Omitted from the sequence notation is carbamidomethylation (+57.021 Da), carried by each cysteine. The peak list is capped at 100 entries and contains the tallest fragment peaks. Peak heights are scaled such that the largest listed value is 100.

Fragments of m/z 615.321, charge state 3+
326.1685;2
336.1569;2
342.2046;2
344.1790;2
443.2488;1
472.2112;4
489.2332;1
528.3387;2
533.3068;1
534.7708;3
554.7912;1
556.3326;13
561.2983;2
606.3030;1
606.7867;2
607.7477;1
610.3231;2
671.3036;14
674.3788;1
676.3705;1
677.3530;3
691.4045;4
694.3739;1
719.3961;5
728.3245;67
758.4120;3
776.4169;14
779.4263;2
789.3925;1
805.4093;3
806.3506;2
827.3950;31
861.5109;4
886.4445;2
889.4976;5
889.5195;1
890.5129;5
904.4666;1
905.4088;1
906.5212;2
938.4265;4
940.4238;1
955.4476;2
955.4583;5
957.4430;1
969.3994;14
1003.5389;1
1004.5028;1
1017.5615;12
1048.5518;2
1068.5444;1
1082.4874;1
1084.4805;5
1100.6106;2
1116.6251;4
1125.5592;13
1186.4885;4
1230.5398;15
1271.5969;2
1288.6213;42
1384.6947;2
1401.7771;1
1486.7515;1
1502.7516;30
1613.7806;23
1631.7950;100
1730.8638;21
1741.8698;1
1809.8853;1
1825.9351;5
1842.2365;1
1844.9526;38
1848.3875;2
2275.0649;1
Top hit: LVEK[+86.0368]YGLQVGGAACHR, 0.90
Modifications: hydroxyisobutyrylation on K4 | Calculated mass: 1842.9411 Da | Matched intensity: 75% | Backbone bonds with an ion: 11 of 15 | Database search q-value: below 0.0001 | From protein: Nicotinate-nucleotide pyrophosphorylase [carboxylating] (Qprt, Q91X91) | Location: 146-161 | Organism: Mus musculus | Observed mass: 1842.941 Da
Fragment ions:
1631.7950	y14
728.3245	y7
1288.6213	y12
827.3950	y8
1502.7516	y13
1613.7806	y14-H2O
1730.8638	y15
671.3036	y6
776.4169	b6
556.3326	b4
1125.5592	y11
1017.5615	b8
889.4976	b7
719.3961	b5
472.2112	y3
691.4045	a5
938.4265	y9-NH3
1116.6251	b9
861.5109	a7
534.7708	y10 2+
758.4120	b6-H2O
342.2046	b3
528.3387	a4
344.1790	internal-EK[+86.0368]
955.4476	y9
336.1569	y6 2+
1271.5969	y12-NH3
326.1685	internal-EK[+86.0368]-H2O
443.2488	internal-VEK[+86.0368]
1068.5444	y10

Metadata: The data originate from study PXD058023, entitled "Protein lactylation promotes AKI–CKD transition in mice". The sample material stems from Mus musculus. Conditions of this sample: material: kidney. The digesting enzyme was trypsin. Data acquired on timsTOF Pro. Fragments with a clear isotope pattern were recalculated as singly charged ions.